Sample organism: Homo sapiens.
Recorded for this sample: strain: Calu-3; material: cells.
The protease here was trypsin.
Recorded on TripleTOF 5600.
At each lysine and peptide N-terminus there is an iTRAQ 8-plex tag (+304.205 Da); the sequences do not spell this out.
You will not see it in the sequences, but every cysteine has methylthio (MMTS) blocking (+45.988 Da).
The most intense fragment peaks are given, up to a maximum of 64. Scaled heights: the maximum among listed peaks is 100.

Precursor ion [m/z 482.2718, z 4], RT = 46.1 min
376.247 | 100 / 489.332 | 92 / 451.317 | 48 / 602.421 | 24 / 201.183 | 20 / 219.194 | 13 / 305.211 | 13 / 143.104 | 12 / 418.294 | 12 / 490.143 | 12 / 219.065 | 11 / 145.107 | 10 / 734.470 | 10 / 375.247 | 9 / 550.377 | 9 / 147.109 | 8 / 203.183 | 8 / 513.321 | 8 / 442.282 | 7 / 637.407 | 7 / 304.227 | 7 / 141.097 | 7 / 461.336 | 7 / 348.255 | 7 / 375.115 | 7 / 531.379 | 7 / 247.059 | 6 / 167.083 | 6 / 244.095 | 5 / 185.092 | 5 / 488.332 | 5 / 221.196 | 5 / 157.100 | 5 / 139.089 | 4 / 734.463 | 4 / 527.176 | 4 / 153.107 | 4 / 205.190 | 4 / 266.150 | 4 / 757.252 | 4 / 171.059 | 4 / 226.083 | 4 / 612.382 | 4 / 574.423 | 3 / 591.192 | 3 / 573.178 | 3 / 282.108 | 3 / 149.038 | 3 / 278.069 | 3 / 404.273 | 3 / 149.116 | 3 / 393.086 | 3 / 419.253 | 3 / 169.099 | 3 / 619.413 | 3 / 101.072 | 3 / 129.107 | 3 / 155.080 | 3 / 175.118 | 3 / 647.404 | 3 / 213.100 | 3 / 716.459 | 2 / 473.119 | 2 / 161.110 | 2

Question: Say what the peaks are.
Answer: y1 (451.32), y2 (550.38), y3 (637.41), y4 (734.47), b1 (376.25), b2 (489.33), b3 (602.42), y3-H2O (619.41), y4-H2O (716.46), a1 (348.26), a2 (461.34), a3 (574.42), internal PS (185.09), internal PCQ (375.12), internal CQD (393.09), internal PCQD (490.14), internal PCQDT (591.19), tag ion (305.21)

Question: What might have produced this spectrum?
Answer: AILPCQDTPSVK [99%]

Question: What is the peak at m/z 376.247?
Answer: The ion at m/z 376.247 is b1, corresponding to the first residue (A), charge 1+.